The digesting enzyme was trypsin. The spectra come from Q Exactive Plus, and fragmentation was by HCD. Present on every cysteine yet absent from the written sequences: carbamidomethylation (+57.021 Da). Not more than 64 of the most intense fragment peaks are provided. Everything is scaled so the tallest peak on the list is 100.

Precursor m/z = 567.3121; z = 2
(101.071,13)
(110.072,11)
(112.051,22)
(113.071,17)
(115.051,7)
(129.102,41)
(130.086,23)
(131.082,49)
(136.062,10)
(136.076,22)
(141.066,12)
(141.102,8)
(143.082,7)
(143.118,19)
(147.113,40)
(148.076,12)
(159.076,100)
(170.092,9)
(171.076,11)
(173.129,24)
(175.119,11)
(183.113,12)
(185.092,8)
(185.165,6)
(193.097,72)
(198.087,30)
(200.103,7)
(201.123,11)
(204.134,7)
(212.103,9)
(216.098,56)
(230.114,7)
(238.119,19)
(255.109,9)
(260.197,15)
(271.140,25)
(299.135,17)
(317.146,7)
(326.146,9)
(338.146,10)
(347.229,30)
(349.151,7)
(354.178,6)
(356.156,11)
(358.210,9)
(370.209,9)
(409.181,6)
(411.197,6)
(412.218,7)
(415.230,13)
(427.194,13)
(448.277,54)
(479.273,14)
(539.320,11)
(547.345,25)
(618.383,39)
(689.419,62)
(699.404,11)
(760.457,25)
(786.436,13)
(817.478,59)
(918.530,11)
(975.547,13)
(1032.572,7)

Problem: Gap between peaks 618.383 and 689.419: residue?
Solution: For a gap of 71.036, the match is alanine (A), with residue mass 71.037.

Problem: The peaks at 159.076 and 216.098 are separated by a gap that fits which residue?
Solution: Here the gap is 57.022, a match for glycine (G) with its residue mass of 57.021.

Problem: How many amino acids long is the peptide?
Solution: Peptide length = 13 residues.

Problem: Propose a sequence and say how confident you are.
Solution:
1. TGGTGAAAVTSLK [near certain]

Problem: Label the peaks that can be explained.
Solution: [(147.113, "y1"), (260.197, "y2"), (347.229, "y3"), (448.277, "y4"), (547.345, "y5"), (618.383, "y6"), (689.419, "y7"), (760.457, "y8"), (817.478, "y9"), (918.530, "y10"), (975.547, "y11"), (1032.572, "y12"), (159.076, "b2"), (216.098, "b3"), (317.146, "b4"), (129.102, "y1-H2O"), (130.086, "y1-NH3"), (479.273, "y11-H2O++"), (141.066, "b2-H2O"), (198.087, "b3-H2O"), (299.135, "b4-H2O"), (356.156, "b5-H2O"), (427.194, "b6-H2O"), (131.082, "a2"), (115.051, "int(GG)"), (143.082, "int(AA)"), (173.129, "int(VT-CO)"), (183.113, "int(VT-H2O)"), (200.103, "int(GAA)"), (201.123, "int(VT)"), (212.103, "int(TGA-H2O)"), (230.114, "int(TGA)"), (271.140, "int(GAAA)")]